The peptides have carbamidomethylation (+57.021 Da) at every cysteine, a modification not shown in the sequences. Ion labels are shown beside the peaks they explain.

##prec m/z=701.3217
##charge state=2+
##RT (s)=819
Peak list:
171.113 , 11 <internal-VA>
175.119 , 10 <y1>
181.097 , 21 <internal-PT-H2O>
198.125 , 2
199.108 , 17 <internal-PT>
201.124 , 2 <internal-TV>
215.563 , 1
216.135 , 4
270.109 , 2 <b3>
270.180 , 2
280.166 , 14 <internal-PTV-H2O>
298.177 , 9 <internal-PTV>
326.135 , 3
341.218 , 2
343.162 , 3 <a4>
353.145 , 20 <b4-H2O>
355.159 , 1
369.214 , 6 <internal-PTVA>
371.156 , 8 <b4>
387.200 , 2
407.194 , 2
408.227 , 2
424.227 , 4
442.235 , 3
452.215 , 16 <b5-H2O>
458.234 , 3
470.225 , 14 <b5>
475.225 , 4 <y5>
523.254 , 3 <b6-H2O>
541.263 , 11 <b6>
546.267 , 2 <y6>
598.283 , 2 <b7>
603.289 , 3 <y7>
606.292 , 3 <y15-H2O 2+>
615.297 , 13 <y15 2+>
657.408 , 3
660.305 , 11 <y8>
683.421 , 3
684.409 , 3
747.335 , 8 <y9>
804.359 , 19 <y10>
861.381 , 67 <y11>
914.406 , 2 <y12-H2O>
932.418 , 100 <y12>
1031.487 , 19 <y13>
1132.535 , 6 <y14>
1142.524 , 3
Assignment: GDPTVAGGSGGAGGGER 99%
Modified residues: none
Mass error: +0.6 ppm
Share of listed intensity explained: 91%
Backbone bonds with an ion: 12 of 16
Species: Frankia alni
Order not shown by the fragments: G1-D2, G13-E16

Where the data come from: Sampled organism(s): Frankia alni ACN14a. The sample: strain: ACN14a. Proteins were subjected to digestion with trypsin. Acquisition instrument: Q Exactive.